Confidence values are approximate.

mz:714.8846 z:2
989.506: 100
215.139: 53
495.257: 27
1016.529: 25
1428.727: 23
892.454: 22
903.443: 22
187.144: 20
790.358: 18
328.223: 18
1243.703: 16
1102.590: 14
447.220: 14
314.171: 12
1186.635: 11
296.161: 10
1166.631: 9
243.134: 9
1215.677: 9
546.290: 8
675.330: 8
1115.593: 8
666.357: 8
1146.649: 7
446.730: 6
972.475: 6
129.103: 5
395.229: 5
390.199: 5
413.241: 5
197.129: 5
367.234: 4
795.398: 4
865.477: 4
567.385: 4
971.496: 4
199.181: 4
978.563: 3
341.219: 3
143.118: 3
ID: EIAVLLDEVGGADK [0.99]
Modified residues: none; Elemental formula: C62H105N15O23; Precursor mass error: +2.7 ppm; Share of listed intensity explained: 40%; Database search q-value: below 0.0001; Measured neutral mass: 1427.755 Da
Assignments:
390.199,y4+
447.220,y5+
546.290,y6+
675.330,y7+
790.358,y8+
903.443,y9+
1016.529,y10+
1115.593,y11+
1186.635,y12+
243.134,b2+
314.171,b3+
413.241,b4+
129.103,y1-H2O+
296.161,b3-H2O+
395.229,b4-H2O+
215.139,a2+

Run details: Sample details: organism: Treponema phagedenis; material: cell pellet. enzyme=trypsin. The experiment used Q Exactive as its mass spectrometer.